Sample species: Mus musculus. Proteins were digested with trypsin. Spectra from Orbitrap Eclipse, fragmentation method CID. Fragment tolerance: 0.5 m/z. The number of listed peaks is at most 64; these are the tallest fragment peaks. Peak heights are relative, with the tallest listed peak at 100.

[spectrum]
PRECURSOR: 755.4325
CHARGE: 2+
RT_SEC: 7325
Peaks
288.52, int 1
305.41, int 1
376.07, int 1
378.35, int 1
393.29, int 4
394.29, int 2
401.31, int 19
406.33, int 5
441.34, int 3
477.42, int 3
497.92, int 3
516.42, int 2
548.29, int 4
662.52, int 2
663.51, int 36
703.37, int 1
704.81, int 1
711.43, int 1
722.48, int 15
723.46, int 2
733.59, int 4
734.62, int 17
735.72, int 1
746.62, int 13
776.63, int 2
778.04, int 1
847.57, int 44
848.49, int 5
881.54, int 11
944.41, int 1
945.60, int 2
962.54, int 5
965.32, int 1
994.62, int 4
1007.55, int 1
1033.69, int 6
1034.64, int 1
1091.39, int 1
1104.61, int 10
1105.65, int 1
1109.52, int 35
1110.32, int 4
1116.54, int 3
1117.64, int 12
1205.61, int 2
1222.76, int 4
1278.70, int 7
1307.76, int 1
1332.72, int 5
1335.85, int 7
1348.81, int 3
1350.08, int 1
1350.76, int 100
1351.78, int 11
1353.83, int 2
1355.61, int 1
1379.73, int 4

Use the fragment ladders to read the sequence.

The neutral mass of the precursor (m/z 755.4325, 2+) is 1508.850 Da.

The y series goes from the C-terminus, and its starting value is water plus a proton (19.018):
y 401.31: +382.29 = a gap, not read here
y 516.42: +115.11 = D
y 776.63: +260.21 = tentatively E + M, or F + L/I, or L/I + M(+15.99), or P + Y, order unknown
y 847.57: +70.94 = A
y 962.54: +114.97 = D
y 1033.69: +71.15 = A
y 1104.61: +70.92 = A
MH+ exceeds the last y ion by 405.25, corresponding to T with the terminal +304.21

b series, read from the N-terminus, beginning at a proton (1.007):
b1 406.33: +405.32 = T with the terminal +304.21
b2 477.42: +71.09 = A
b3 548.29: +70.87 = A
b4 663.51: +115.22 = D
b5 734.62: +71.11 = A
b6 881.54: +146.92 = F
b7 994.62: +113.08 = L/I
b8 1109.52: +114.90 = D
b9 1222.76: +113.24 = L/I
b10 1335.85: +113.09 = L/I
Step from the final b ion to the whole peptide (MH+ - H2O): 156.00 = R

The match is [TMTpro]-TAADAFLDLIR (calculated mass 1508.852 Da). Note that the steps do not separate L from I.

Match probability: 0.99
Assignments: 378.35 a1, 401.31 y3, 406.33 b1, 477.42 b2, 516.42 y4, 548.29 b3, 663.51 b4, 734.62 b5, 735.72 b5 iso1, 746.62 prec-H2O++, 776.63 y6, 847.57 y7, 848.49 y7 iso1, 881.54 b6, 962.54 y8, 994.62 b7, 1033.69 y9, 1034.64 y9 iso1, 1104.61 y10, 1105.65 y10 iso1, 1109.52 b8, 1110.32 b8 iso1, 1222.76 b9, 1335.85 b10